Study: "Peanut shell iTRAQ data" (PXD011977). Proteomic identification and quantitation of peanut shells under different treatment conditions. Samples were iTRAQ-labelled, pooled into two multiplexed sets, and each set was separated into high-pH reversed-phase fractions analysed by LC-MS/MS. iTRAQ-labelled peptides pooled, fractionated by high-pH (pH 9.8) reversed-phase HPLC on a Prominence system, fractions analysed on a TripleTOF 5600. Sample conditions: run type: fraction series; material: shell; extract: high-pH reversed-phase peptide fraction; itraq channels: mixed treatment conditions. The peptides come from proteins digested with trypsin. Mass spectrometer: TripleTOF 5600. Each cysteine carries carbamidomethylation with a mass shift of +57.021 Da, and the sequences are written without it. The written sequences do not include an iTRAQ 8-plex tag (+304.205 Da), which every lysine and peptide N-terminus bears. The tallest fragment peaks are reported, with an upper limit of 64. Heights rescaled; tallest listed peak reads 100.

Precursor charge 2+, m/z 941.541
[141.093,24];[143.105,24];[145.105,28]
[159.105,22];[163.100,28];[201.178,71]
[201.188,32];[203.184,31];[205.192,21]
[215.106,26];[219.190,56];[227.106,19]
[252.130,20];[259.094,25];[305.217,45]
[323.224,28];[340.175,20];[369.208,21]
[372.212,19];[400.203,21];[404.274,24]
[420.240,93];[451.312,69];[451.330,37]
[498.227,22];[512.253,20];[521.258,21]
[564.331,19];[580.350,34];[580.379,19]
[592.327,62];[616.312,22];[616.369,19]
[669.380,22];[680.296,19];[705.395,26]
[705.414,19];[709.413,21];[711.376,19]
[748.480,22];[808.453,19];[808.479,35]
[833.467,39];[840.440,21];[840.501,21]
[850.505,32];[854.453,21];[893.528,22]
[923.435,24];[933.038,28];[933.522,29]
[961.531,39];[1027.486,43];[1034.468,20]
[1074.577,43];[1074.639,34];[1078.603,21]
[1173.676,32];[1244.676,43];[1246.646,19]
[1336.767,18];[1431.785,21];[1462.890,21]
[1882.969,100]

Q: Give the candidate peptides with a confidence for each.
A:
* DTAIQQIVEEK (confidence 0.99)

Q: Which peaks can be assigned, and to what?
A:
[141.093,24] none;[143.105,24] none;[145.105,28] none
[159.105,22] none;[163.100,28] none;[201.178,71] none
[201.188,32] none;[203.184,31] none;[205.192,21] none
[215.106,26] none;[219.190,56] none;[227.106,19] none
[252.130,20] none;[259.094,25] none;[305.217,45] whole tag
[323.224,28] none;[340.175,20] none;[369.208,21] none
[372.212,19] none;[400.203,21] none;[404.274,24] none
[420.240,93] b1;[451.312,69] y1;[451.330,37] none
[498.227,22] none;[512.253,20] none;[521.258,21] none
[564.331,19] a3;[580.350,34] y2;[580.379,19] none
[592.327,62] b3;[616.312,22] none;[616.369,19] none
[669.380,22] none;[680.296,19] none;[705.395,26] none
[705.414,19] b4;[709.413,21] y3;[711.376,19] none
[748.480,22] none;[808.453,19] none;[808.479,35] y4
[833.467,39] b5;[840.440,21] none;[840.501,21] none
[850.505,32] none;[854.453,21] none;[893.528,22] none
[923.435,24] none;[933.038,28] p-NH3++;[933.522,29] none
[961.531,39] b6;[1027.486,43] none;[1034.468,20] none
[1074.577,43] none;[1074.639,34] none;[1078.603,21] none
[1173.676,32] b8;[1244.676,43] none;[1246.646,19] none
[1336.767,18] none;[1431.785,21] b10;[1462.890,21] none
[1882.969,100] none

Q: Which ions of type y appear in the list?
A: y1, y2, y3 and y4.

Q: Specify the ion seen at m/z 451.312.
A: The ion at m/z 451.312 is y1, corresponding to the last residue (K), charge 1+.

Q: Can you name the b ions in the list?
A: b1, b3, b4, b5, b6, b8 and b10.